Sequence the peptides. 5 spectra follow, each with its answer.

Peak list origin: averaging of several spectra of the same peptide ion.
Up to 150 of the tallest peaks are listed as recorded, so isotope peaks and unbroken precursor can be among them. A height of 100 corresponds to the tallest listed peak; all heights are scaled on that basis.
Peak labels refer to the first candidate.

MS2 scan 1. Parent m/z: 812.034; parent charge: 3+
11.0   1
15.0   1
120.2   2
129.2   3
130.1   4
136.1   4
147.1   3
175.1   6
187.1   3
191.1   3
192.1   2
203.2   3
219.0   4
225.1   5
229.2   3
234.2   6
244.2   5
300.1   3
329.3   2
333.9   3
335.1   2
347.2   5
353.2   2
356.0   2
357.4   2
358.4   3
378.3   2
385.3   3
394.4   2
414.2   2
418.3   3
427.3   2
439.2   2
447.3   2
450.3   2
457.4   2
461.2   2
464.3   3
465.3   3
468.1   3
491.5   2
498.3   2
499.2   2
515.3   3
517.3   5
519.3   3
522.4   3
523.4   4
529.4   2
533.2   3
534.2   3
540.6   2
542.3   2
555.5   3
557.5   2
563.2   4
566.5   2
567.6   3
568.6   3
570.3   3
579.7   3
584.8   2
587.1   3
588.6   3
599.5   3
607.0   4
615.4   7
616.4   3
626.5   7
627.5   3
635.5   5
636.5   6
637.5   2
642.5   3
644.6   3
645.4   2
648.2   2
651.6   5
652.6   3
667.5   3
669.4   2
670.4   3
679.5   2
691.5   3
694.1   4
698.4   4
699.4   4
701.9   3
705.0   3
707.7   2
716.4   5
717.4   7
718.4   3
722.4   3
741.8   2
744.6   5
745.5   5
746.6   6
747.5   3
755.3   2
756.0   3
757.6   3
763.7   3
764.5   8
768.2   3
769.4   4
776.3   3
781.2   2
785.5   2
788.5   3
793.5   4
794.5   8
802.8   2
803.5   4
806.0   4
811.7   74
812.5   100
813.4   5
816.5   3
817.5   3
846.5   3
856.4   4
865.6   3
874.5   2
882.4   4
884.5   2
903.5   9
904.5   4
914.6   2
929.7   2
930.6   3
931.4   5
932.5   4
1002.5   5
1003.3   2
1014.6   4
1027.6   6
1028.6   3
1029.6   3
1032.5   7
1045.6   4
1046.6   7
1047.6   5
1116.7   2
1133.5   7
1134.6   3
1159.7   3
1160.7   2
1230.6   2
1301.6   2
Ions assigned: 120.2: immonium F, 129.2: y1-H2O, 147.1: y1, 225.1: b2, 234.2: y2, 329.3: y3-H2O, 347.2: y3, 353.2: b4, 394.4: b8 2+, 418.3: y4, 450.3: b5-H2O, 468.1: b5, 701.9: b15 2+, 717.4: y7, 718.4: y7 M+1, 846.5: y8, 874.5: b9, 903.5: y9, 904.5: y9 M+1, 931.4: b10, 1002.5: b11, 1003.3: b11 M+1, 1032.5: y10, 1133.5: y11, 1134.6: y11 M+1, 1230.6: b13
What it could be: {"HSGADFTASGANNATEGEGNQALSK": "very strong"}

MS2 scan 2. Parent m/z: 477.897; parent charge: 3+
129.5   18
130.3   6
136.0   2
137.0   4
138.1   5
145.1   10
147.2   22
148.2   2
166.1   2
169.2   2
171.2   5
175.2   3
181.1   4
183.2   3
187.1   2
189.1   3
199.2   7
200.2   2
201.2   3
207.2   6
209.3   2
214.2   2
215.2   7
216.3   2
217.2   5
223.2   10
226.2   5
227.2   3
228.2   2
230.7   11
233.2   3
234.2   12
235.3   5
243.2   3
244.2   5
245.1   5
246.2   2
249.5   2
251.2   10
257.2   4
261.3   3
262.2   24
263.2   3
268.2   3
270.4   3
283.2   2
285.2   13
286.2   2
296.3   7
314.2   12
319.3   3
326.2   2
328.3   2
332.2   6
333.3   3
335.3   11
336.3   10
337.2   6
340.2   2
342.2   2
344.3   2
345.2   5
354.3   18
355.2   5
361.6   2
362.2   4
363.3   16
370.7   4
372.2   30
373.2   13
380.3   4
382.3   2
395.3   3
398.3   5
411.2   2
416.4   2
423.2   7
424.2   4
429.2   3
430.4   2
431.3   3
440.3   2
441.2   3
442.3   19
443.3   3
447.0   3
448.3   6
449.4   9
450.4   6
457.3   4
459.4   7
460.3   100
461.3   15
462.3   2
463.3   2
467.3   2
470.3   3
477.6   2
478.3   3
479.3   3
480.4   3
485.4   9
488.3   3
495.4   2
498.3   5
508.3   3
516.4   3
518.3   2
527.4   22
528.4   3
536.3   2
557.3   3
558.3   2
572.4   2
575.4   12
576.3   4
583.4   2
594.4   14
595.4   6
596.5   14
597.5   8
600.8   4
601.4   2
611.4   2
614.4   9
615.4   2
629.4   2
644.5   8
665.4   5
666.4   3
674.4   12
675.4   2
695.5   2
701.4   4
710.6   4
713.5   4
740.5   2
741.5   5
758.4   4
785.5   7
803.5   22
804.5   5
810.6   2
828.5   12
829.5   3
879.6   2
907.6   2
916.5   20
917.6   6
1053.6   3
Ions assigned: 145.1: b2, 147.2: y1, 230.7: y4 2+, 262.2: y2, 363.3: y3, 442.3: y4-H2O, 460.3: y4, 461.3: y4 M+1, 498.3: b5-H2O, 516.4: b5, 527.4: y9 2+, 575.4: y5, 576.3: y5 M+1, 629.4: b6, 644.5: y11 2+, 674.4: y6, 675.4: y6 M+1, 758.4: b7, 803.5: y7, 804.5: y7 M+1, 916.5: y8, 917.6: y8 M+1, 1053.6: y9
What it could be: {"GSSFHIEVDPTDK": "very strong"}

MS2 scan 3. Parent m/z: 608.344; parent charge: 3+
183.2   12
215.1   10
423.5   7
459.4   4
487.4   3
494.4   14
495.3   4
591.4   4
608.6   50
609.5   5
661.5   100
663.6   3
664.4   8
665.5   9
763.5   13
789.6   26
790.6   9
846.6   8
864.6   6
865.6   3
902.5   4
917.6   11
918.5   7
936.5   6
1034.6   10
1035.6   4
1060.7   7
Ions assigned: 423.5: b4, 459.4: b10-H2O 2+, 494.4: b5, 495.3: b5 M+1, 661.5: y5, 664.4: b7, 665.5: y12 2+, 763.5: b8, 789.6: y6, 790.6: y6 M+1, 846.6: b9-H2O, 864.6: b9, 865.6: b9 M+1, 917.6: b10-H2O, 918.5: b10-H2O M+1, 1034.6: b11, 1035.6: b11 M+1, 1060.7: y9
What it could be: {"GLDHAIGVTAVKPIFER": "strong"}

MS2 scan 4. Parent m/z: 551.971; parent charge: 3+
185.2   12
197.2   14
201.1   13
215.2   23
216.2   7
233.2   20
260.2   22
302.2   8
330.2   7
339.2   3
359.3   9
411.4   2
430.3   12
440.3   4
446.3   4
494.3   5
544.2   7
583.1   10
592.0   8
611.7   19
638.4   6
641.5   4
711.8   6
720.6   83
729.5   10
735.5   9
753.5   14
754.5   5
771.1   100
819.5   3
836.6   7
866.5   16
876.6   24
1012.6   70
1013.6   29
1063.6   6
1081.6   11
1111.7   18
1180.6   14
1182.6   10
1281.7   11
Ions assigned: 197.2: b2-H2O, 215.2: b2, 260.2: y2, 359.3: y3, 720.6: y13 2+, 771.1: y14 2+, 819.5: b8-NH3, 836.6: b8, 1012.6: y9, 1013.6: y9 M+1, 1063.6: b10-NH3, 1111.7: y10
What it could be: {"ITAEQVHGLMSQVIK": "very strong"}

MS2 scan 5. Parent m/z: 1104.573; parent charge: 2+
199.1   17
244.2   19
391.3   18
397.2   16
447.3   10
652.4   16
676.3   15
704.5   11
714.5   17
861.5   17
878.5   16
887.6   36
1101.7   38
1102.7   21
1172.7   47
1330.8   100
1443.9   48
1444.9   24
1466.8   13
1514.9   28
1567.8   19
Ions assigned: 391.3: b3, 676.3: b6-H2O, 861.5: b8-NH3, 878.5: b8, 887.6: y8, 1101.7: y10, 1102.7: y10 M+1, 1172.7: y11, 1330.8: y13, 1443.9: y14, 1444.9: y14 M+1, 1514.9: y15
What it could be: {"FENTSDALSAATLIIDSKPSK": "strong"}

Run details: The sample derives from Zea mays. Acquired with HCD fragmentation. The fragment scans are low resolution (about ±0.5 m/z).